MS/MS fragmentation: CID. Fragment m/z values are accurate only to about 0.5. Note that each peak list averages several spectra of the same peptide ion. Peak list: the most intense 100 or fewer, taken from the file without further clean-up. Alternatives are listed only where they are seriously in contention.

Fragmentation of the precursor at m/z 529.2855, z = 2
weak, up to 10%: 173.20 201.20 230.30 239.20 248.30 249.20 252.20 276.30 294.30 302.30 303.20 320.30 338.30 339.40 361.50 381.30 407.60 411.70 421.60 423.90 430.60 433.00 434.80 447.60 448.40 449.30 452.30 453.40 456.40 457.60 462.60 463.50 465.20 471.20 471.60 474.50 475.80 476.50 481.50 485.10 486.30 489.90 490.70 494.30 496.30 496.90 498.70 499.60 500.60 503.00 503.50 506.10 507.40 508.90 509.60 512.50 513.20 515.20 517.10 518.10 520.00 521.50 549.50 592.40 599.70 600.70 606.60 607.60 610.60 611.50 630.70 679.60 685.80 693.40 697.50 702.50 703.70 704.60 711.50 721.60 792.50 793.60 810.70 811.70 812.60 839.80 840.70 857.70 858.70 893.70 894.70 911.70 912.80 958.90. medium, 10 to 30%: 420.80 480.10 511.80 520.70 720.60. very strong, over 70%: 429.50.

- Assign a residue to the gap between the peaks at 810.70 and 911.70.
  A residue mass of 101.05, that of threonine (T), matches the observed gap of 101.00.

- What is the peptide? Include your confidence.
  VTHNGTSITK
ID confidence: almost certain
Runners-up: nothing close

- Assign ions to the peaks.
  248.30 y2 +TK, 606.60 y6, 720.60 y7 +N, 857.70 y8 +H, 429.50 y8^2, 480.10 y9^2 +T, 338.30 b3 +VTH, 452.30 b4 +N, 810.70 b8, 911.70 b9 +T, 320.30 b3-H2O, 792.50 b8-H2O, 893.70 b9-H2O, 520.70 precursor-H2O^2, 607.60 y6 13C, 721.60 y7 13C, 811.70 b8 13C, 858.70 y8 13C, 894.70 b9-H2O 13C, 912.80 b9 13C

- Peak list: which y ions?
  y2, y6, y7, y8 and y9.